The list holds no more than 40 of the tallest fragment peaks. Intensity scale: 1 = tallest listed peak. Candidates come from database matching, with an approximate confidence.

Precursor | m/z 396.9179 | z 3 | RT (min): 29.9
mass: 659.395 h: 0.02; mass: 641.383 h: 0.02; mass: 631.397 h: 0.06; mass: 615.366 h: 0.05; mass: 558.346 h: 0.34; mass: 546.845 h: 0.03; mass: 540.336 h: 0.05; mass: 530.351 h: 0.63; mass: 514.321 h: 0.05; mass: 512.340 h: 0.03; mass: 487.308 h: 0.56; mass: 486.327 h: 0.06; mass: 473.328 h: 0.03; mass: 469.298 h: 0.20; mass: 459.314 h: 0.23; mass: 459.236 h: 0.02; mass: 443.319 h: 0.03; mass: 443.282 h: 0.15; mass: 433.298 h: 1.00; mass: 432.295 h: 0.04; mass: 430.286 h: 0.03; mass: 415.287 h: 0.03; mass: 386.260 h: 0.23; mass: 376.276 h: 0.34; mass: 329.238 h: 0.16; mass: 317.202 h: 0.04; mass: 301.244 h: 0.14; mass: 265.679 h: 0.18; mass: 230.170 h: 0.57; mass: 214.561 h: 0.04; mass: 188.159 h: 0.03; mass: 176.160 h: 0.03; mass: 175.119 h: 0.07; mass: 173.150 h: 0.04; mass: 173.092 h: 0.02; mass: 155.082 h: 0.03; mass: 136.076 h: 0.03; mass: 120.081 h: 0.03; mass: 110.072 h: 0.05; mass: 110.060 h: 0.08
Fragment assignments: 433.298 y2, 530.351 y3, 230.170 intact tag, 487.308 b3, 376.276 y1, 558.346 b4, 386.260 b2, 459.314 a3, 469.298 b3-H2O, 265.679 y3(2+), 329.238 b1, 301.244 a1, 631.397 y4, 540.336 b4-H2O, 155.082 internal PG, 512.340 y3-H2O, 415.287 y2-H2O, 641.383 b5-H2O, 659.395 b5, 173.092 internal TA
Likeliest peptide: [TMT6plex]-VGTATPGK[TMT6plex] (prob. 99%)
PTMs: a TMT 6/10/11-plex tag on the N-terminus and a TMT 6/10/11-plex tag on K8
Molecular formula: C47[13C]8H95N11[15N]2O15
Theoretical neutral mass: 1187.7280 Da
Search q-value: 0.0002
Neutral mass: 1187.732 Da
Order taken from the database: none

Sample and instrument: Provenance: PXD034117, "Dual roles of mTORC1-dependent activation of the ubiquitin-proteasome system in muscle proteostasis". Sample from Mus musculus. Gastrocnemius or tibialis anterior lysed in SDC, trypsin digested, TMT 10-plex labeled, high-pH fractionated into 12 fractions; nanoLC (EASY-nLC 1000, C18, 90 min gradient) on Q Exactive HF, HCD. Recorded for this sample: material: skeletal muscle. Peptides were produced with trypsin as the protease. The experiment used Q Exactive HF as its mass spectrometer.